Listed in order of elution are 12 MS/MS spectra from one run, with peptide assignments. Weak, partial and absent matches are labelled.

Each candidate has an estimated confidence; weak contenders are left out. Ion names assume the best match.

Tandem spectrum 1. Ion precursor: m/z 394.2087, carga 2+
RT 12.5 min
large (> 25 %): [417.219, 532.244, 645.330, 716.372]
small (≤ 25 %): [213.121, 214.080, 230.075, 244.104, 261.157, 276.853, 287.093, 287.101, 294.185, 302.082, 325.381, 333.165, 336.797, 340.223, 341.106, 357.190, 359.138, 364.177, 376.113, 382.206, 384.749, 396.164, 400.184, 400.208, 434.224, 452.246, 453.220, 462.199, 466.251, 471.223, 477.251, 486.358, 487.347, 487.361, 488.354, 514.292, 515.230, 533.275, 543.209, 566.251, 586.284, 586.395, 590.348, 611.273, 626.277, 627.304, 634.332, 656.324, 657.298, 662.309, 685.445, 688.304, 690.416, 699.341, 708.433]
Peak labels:
  417.219 y4
  532.244 y5
  645.330 y6
  716.372 y7
  515.230 y5-NH3
  699.341 y7-NH3
  230.075 int(DN)
  287.101 int(DNG)
  400.184 int(LDNG)
Peptide candidates:
  AALDNGAR [leaning, 80%]
  anything else [doubtful, 20%]
Precursor neutral mass: 786.403 Da

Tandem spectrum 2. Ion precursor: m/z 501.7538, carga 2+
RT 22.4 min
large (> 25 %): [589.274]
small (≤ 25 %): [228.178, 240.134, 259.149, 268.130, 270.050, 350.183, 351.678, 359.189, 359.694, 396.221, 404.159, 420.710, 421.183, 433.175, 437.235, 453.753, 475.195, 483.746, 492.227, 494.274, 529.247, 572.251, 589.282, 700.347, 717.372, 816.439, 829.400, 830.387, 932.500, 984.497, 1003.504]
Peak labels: no assignments
Peptide candidates: none found
Precursor neutral mass: 1001.493 Da

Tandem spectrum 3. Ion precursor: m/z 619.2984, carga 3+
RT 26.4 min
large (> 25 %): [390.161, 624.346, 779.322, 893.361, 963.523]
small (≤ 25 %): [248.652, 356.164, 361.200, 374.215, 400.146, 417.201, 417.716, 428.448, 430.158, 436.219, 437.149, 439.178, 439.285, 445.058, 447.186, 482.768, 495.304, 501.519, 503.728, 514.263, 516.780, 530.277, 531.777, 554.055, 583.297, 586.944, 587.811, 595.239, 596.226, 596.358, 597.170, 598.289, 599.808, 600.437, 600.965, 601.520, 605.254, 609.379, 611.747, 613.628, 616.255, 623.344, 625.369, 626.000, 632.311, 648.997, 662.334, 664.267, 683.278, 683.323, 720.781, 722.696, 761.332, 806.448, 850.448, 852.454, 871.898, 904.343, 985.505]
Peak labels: no assignments
Peptide candidates: unknown
Precursor neutral mass: 1854.873 Da

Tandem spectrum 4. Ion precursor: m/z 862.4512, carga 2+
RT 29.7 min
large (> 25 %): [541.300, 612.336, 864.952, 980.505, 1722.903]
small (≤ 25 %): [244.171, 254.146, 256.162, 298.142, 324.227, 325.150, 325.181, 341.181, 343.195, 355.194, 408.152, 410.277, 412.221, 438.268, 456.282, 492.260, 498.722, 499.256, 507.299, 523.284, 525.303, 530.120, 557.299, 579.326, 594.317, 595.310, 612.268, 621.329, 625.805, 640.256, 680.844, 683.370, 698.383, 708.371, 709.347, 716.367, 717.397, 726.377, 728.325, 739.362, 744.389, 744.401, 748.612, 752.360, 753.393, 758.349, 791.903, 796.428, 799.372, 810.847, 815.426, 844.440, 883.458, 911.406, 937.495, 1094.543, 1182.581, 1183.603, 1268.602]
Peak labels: no assignments
Peptide candidates: no peptide assigned
Precursor neutral mass: 1722.888 Da

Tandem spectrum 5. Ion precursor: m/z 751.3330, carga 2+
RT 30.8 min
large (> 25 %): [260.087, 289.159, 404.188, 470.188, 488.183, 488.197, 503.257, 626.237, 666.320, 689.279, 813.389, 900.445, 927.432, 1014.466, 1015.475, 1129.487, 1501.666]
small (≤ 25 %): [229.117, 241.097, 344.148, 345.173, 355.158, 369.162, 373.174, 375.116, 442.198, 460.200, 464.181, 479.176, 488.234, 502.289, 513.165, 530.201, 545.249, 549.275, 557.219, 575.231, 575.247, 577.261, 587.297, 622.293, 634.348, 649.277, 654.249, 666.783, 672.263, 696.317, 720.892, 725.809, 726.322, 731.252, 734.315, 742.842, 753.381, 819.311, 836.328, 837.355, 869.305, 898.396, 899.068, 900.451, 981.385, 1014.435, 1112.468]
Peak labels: no assignments
Peptide candidates: no confident match
Precursor neutral mass: 1500.651 Da

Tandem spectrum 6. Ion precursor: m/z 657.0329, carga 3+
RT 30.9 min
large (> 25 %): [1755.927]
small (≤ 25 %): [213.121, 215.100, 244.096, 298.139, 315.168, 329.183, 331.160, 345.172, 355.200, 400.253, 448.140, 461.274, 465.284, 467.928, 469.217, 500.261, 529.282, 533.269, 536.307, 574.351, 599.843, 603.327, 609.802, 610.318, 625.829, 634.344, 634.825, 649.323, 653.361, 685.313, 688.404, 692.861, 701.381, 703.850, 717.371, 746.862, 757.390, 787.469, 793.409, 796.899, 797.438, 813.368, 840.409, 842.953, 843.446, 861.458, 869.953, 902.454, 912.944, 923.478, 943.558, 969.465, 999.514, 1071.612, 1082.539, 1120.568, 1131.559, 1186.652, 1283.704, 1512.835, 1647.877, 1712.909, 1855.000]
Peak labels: no assignments
Peptide candidates: no confident match
Precursor neutral mass: 1968.077 Da
Some peaks fit a peptide that may have been co-isolated: LVAGDTKPDQGVVNIGASVK (3+, m/z 656.70): y5 461.274, y7 688.404, y8 787.469, y10 943.558, y11 1071.612, y13 1283.704, y15 1512.835, y18 1755.927, y19 1855.000

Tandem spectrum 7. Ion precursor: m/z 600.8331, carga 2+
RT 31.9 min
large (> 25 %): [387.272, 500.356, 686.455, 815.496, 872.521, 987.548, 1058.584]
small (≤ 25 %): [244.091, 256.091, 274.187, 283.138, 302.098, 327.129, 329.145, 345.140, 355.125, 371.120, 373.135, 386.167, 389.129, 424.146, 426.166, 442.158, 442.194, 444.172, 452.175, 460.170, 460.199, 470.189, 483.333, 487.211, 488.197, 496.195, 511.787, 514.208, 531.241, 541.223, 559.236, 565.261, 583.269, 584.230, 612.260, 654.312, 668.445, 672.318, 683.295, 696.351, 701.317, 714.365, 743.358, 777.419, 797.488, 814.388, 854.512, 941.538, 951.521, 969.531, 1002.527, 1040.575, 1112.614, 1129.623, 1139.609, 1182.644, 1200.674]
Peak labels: no assignments
Peptide candidates: no reliable match
Precursor neutral mass: 1199.652 Da

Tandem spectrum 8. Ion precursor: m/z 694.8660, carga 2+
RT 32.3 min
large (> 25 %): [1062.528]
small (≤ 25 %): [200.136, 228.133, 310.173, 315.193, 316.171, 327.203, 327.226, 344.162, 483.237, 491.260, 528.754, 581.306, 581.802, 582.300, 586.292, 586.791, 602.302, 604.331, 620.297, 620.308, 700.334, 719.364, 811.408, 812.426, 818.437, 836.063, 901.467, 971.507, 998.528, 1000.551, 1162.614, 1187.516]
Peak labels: no assignments
Peptide candidates: no confident match
Precursor neutral mass: 1387.717 Da

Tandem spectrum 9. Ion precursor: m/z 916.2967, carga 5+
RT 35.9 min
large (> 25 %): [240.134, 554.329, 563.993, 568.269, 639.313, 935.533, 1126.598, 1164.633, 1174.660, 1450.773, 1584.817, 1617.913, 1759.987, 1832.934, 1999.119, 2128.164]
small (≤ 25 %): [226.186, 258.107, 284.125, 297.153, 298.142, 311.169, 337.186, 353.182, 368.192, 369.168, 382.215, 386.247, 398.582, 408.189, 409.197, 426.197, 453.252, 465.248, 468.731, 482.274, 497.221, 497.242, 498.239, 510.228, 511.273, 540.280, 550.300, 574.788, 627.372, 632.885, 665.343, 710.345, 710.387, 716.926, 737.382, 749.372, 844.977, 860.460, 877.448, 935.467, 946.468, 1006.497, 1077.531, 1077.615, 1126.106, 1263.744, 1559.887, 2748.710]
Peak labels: no assignments
Peptide candidates: none found
Precursor neutral mass: 4576.447 Da

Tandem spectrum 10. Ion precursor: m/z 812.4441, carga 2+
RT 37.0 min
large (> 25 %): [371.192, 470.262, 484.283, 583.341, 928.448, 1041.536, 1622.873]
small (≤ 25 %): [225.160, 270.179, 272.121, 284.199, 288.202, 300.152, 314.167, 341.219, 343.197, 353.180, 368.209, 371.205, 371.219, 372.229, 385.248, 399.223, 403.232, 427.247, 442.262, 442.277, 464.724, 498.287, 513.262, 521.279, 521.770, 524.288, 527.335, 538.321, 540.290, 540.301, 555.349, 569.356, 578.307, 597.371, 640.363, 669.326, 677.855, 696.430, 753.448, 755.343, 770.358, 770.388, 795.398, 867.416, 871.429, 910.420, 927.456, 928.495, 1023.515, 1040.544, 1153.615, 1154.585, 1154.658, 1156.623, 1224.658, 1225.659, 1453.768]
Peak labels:
  928.448 y8
  464.724 y8 2+
  1041.536 y9
  314.167 b3
  427.247 b4
  583.341 b5
  696.430 b6
Peptide candidates:
  EIALRLPAWC[Carbamidomethyl]AAPR [doubtful, 30%]
  VAVEAILGTTEHNIR with an M+1 precursor [doubtful, 25%]
  anything else [tentative, 45%]
Precursor neutral mass: 1622.874 Da

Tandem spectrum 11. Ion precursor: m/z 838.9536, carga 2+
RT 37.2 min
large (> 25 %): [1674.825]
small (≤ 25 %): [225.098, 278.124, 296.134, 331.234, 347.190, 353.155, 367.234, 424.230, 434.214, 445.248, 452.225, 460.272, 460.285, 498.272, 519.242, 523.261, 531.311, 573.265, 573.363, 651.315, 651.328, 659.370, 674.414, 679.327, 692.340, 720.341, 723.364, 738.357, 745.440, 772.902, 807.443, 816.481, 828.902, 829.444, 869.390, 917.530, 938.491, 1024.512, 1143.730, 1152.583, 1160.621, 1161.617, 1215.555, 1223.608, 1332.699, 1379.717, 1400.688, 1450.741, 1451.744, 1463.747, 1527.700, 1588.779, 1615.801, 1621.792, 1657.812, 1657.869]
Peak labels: no assignments
Peptide candidates: no peptide assigned
Precursor neutral mass: 1675.893 Da
Some peaks fit a peptide that may have been co-isolated: SHAGVAQSMFQALAEK (2+, m/z 837.92): b2 225.098, b3 296.134, y3 347.190, b4 353.155, b5 452.225, b6 523.261, y5 531.311, y6 659.370, b8 738.357, b9 869.390, y9 1024.512, b12 1215.555, y11 1223.608, y14 1450.741

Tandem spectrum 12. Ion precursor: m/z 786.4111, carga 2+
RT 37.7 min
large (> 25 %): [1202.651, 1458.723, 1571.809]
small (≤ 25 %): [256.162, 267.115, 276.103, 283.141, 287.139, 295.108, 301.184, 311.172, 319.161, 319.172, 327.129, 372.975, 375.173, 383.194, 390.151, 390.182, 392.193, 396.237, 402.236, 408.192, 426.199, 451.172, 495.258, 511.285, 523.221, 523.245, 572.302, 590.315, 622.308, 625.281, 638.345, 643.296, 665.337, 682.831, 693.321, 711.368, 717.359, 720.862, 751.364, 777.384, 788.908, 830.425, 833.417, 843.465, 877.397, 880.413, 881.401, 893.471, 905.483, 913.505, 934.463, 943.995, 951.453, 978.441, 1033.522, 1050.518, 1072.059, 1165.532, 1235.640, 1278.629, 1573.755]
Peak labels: no assignments
Peptide candidates: unidentified
Precursor neutral mass: 1570.808 Da

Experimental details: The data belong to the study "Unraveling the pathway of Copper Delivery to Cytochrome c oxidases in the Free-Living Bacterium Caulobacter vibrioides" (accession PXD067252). Taxonomy: Caulobacter vibrioides NA1000. Conditions of this sample: strain: NA1000; material: whole cells. The digestion used trypsin. Instrument: timsTOF Pro.